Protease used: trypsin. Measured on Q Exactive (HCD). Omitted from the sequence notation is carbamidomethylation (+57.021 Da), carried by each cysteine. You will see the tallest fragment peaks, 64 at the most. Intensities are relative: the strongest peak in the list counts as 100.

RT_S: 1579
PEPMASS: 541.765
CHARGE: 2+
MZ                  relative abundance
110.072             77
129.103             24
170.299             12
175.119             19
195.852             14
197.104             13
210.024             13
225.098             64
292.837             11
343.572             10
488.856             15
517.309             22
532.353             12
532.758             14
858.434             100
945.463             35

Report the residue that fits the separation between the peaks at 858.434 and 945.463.
The residue matching the gap of 87.029 is serine (S), residue mass 87.032.

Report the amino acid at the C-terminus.
R = arginine.

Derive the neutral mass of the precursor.
From (m/z − 1.00728) × 2 we get 1081.515 Da.

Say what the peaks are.
y1 +R at 175.119, y4 +TQL at 517.309, y7 +PED at 858.434, y8 +S at 945.463, b2 +HS at 225.098, a2 at 197.104, prec-H2O²⁺ at 532.758, Imm-H at 110.072

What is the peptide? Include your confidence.
1. HSPEDTQLR (prob. 0.99)

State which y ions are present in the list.
y1, y4, y7 and y8.

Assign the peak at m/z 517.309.
The annotation at m/z 517.309 is y4, which stands for the last 4 residues (TQLR), charge 1+.

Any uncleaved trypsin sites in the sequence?
The peptide contains none.